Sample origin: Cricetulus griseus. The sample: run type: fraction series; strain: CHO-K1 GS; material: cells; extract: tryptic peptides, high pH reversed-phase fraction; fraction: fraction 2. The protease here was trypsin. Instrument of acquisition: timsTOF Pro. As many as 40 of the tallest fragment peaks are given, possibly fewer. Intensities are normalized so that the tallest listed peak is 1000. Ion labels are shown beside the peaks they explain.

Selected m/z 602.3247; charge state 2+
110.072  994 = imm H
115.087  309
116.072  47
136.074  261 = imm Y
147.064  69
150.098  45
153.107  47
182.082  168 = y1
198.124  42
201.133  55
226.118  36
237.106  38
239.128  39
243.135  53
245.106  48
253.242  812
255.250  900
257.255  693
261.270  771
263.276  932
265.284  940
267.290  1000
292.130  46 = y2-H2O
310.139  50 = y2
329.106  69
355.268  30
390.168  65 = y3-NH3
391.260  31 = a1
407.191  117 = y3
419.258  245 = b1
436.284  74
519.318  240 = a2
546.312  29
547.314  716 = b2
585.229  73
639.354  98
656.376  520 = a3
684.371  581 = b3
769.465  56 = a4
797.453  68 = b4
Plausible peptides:
1. [+304.2071]-NQHIPQY | confident, 98%
Monoisotopic mass: 1202.6369 Da | Mass error: -1.7 ppm | Explained intensity: 36% | Cleavages seen: 6 of 6 | Protein match: Cathepsin Z (ctsz, Q9EPP7) | Location: 84-90 | Species: Cricetulus griseus | Observed mass: 1202.635 Da | Order not shown by the fragments: none